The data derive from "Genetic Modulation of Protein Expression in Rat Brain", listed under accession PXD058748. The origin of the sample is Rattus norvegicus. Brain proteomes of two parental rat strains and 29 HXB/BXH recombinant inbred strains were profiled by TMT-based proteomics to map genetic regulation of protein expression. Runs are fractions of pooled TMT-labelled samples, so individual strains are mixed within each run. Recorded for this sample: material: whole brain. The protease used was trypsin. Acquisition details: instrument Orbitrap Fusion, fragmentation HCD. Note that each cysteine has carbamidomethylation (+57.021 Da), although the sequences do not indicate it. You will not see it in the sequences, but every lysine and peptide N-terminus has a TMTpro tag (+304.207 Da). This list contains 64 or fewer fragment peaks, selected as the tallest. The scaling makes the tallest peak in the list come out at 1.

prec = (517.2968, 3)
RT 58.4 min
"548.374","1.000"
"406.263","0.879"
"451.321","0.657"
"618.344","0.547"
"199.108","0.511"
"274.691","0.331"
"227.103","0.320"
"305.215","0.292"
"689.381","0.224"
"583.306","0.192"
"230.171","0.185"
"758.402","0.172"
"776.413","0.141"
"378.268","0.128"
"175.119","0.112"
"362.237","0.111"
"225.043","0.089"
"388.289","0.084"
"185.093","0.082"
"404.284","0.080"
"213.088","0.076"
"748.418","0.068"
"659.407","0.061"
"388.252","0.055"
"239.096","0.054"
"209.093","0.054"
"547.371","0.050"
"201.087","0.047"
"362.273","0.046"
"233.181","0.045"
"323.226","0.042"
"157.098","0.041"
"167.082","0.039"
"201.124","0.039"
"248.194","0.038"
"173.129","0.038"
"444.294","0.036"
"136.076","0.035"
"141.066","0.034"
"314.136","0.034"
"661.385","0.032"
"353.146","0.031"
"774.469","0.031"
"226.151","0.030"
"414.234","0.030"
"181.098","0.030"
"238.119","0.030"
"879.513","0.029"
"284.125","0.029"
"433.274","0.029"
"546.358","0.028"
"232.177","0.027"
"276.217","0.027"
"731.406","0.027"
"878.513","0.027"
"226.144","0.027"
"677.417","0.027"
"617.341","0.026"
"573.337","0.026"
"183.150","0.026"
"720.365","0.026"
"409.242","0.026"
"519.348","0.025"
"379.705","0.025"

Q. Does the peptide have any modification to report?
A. None.

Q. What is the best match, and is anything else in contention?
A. TPDASPEPK [0.99]

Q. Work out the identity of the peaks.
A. y1 = 451.321, y2 = 548.374, y2++ = 274.691, y3 = 677.417, y4 = 774.469, b1 = 406.263, b3 = 618.344, b4 = 689.381, b5 = 776.413, y3-H2O = 659.407, b5-H2O = 758.402, a1 = 378.268, a4 = 661.385, a5 = 748.418, SP-CO internal = 157.098, SP-H2O internal = 167.082, SP internal = 185.093, PE-CO internal = 199.108, PE-H2O internal = 209.093, PD internal = 213.088, PE internal = 227.103, PDA internal = 284.125, SPE internal = 314.136, whole tag = 305.215